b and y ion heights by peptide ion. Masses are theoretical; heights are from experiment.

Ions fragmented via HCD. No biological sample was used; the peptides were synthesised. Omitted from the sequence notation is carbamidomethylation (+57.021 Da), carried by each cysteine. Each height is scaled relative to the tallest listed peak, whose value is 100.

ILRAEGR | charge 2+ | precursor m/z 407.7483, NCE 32
```text
  175.119 = 94% y1
  227.175 = 10% b2
  232.140 = 100% y2
  294.664 = 11% y5²⁺
  351.206 = 41% y6²⁺
  361.183 = 11% y3
  383.277 = 11% b3
  432.220 = 72% y4
  583.356 = 62% b5
  640.378 = 14% b6
```

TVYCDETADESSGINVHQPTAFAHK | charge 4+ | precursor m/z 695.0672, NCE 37
```text
  147.113 = 24% y1
  201.123 = 64% b2
  284.172 = 51% y2
  346.182 = 4% y9³⁺
  355.209 = 23% y3
  364.187 = 11% b3
  417.219 = 4% y11³⁺
  502.277 = 17% y4
  518.770 = 14% y9²⁺
  524.217 = 10% b4
  568.304 = 5% y10²⁺
  573.314 = 12% y5
  625.325 = 31% y11²⁺
  639.244 = 10% b5
  674.362 = 7% y6
  681.867 = 3% y12²⁺
  710.378 = 19% y13²⁺
  753.894 = 17% y14²⁺
  771.415 = 100% y7
  797.410 = 19% y15²⁺
  861.932 = 7% y16²⁺
  869.335 = 6% b7
  899.473 = 10% y8
  919.445 = 6% y17²⁺
  1036.532 = 38% y9
  1055.399 = 6% b9
  1127.522 = 4% y21²⁺
  1135.601 = 8% y10
  1249.644 = 11% y11
```

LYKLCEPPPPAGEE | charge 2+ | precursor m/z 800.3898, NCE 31
```text
  148.060 = 18% y1
  277.103 = 4% y2
  277.155 = 6% b2
  334.124 = 6% y3
  405.162 = 1% y4
  405.250 = 5% b3
  452.733 = 9% b7²⁺
  501.260 = 16% b8²⁺
  502.214 = 42% y5
  518.334 = 10% b4
  549.786 = 15% b9²⁺
  598.313 = 3% b10²⁺
  599.267 = 71% y6
  633.831 = 4% b11²⁺
  662.342 = 4% b12²⁺
  678.364 = 8% b5
  696.320 = 45% y7
  726.863 = 4% b13²⁺
  793.373 = 100% y8
  807.407 = 40% b6
  904.460 = 15% b7
  922.415 = 3% y9
  1001.512 = 20% b8
  1098.565 = 15% b9
  1266.655 = 11% b11
  1323.625 = 14% y12
  1452.719 = 1% b13
```

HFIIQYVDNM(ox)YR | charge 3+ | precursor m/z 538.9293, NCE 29
```text
  175.119 = 15% y1
  256.155 = 2% b4²⁺
  285.135 = 23% b2
  320.184 = 13% b5²⁺
  338.182 = 5% y2
  398.219 = 38% b3
  407.182 = 5% y6²⁺
  451.250 = 3% b7²⁺
  511.303 = 53% b4
  599.261 = 24% y4
  639.361 = 77% b5
  714.288 = 100% y5
  802.425 = 51% b6
  813.356 = 26% y6
  976.419 = 24% y7
```

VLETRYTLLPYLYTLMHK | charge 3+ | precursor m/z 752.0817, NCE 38
```text
  147.113 = 42% y1
  213.160 = 35% b2
  284.172 = 71% y2
  342.202 = 96% b3
  415.212 = 25% y3
  528.296 = 24% y4
  583.307 = 6% y9²⁺
  629.344 = 27% y5
  792.407 = 45% y6
  863.462 = 48% b7
  905.491 = 41% y7
  906.497 = 23% y14²⁺
  976.546 = 100% b8
  1068.555 = 18% y8
  1089.630 = 69% b9
  1165.607 = 31% y9
  1349.746 = 20% b11
```

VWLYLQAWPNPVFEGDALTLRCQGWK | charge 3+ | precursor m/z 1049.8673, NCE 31
```text
  147.113 = 5% y1
  286.155 = 100% b2
  333.192 = 5% y2
  390.214 = 8% y3
  399.239 = 56% b3
  562.302 = 15% b4
  675.386 = 8% b5
  678.303 = 4% y5
  803.445 = 5% b6
  834.404 = 4% y6
  840.912 = 4% y14²⁺
  874.482 = 9% b7
  938.972 = 37% y16²⁺
  947.488 = 5% y7
  995.994 = 11% y17²⁺
  1044.520 = 82% y18²⁺
  1048.536 = 8% y8
  1137.560 = 23% y19²⁺
  1161.620 = 5% y9
  1232.657 = 18% y10
  1237.108 = 4% y21²⁺
  1293.650 = 6% y22²⁺
  1404.705 = 14% y12
  1533.748 = 7% y13
  1680.816 = 8% y14
  1876.937 = 4% y16
```

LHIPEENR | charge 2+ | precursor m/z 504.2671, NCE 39
```text
  175.119 = 49% y1
  251.150 = 100% b2
  289.162 = 11% y2
  364.234 = 14% b3
  418.204 = 8% y3
  644.300 = 75% y5
  757.384 = 25% y6
```

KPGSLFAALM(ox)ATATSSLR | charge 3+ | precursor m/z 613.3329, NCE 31
```text
  175.119 = 19% y1
  226.155 = 4% b2
  242.150 = 5% b5²⁺
  288.203 = 4% y2
  351.203 = 4% b7²⁺
  370.208 = 3% b4
  375.235 = 6% y3
  386.721 = 11% b8²⁺
  462.267 = 29% y4
  477.240 = 7% y9²⁺
  483.293 = 8% b5
  516.781 = 17% b10²⁺
  533.782 = 3% y10²⁺
  552.299 = 5% b11²⁺
  563.315 = 87% y5
  602.823 = 6% b12²⁺
  630.361 = 9% b6
  634.352 = 91% y6
  688.866 = 3% b14²⁺
  701.398 = 29% b7
  735.400 = 87% y7
  772.435 = 95% b8
  806.437 = 100% y8
  885.519 = 86% b9
  953.472 = 27% y9
  1032.555 = 7% b10
  1066.556 = 3% y10
  1103.592 = 5% b11
```

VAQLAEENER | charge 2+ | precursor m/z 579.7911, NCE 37
```text
  171.113 = 23% b2
  175.119 = 19% y1
  299.171 = 30% b3
  304.162 = 4% y2
  412.255 = 2% b4
  418.204 = 17% y3
  483.293 = 1% b5
  547.247 = 29% y4
  676.290 = 41% y5
  747.327 = 100% y6
  860.411 = 67% y7
  988.469 = 16% y8
  1059.506 = 11% y9
```

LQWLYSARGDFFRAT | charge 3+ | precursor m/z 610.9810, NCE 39
```text
  120.066 = 27% y1
  242.150 = 77% b2
  347.204 = 6% y3
  428.229 = 12% b3
  494.272 = 7% y4
  520.767 = 6% y9²⁺
  564.283 = 26% y10²⁺
  641.341 = 46% y5
  645.815 = 59% y11²⁺
  702.357 = 63% y12²⁺
  756.367 = 8% y6
  795.397 = 100% y13²⁺
  813.389 = 20% y7
  859.426 = 13% y14²⁺
```

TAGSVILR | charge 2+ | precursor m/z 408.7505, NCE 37
```text
  173.092 = 55% b2
  175.119 = 65% y1
  230.114 = 8% b3
  250.681 = 1% y4²⁺
  288.203 = 19% y2
  317.146 = 1% b4
  401.287 = 34% y3
  416.214 = 1% b5
  500.355 = 17% y4
  587.388 = 17% y5
  644.409 = 100% y6
  715.446 = 21% y7
```

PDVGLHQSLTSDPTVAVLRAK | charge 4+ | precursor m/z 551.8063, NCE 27
```text
  147.113 = 16% y1
  213.087 = 30% b2
  293.705 = 7% y5²⁺
  310.164 = 5% b6²⁺
  312.155 = 9% b3
  329.224 = 20% y6²⁺
  374.193 = 25% b7²⁺
  374.251 = 7% y3
  378.758 = 20% y7²⁺
  417.709 = 9% b8²⁺
  474.251 = 15% b9²⁺
  477.808 = 66% y9²⁺
  482.261 = 6% b5
  487.335 = 36% y4
  524.775 = 13% b10²⁺
  578.838 = 11% y11²⁺
  586.404 = 48% y5
  619.320 = 21% b6
  625.804 = 97% b12²⁺
  629.362 = 43% y12²⁺
  631.690 = 14% y18³⁺
  657.441 = 100% y6
  663.025 = 12% b19³⁺
  664.713 = 33% y19³⁺
  685.904 = 13% y13²⁺
  703.055 = 32% y20³⁺
  724.854 = 35% b14²⁺
  729.420 = 32% y14²⁺
  747.378 = 7% b7
  756.509 = 34% y7
  774.389 = 7% b15²⁺
  793.449 = 13% y15²⁺
  954.609 = 10% y9
  1250.601 = 8% b12
```

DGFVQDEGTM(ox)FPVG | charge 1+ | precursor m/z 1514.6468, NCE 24
```text
  272.160 = 7% y3
  419.229 = 5% y4
  566.264 = 6% y5
  667.312 = 6% y6
  724.333 = 15% y7
  791.321 = 12% b7
  848.342 = 6% b8
  853.376 = 7% y8
  949.390 = 16% b9
  968.403 = 10% y9
  1096.425 = 52% b10
  1195.530 = 4% y11
  1243.494 = 100% b11
  1439.615 = 27% b13
```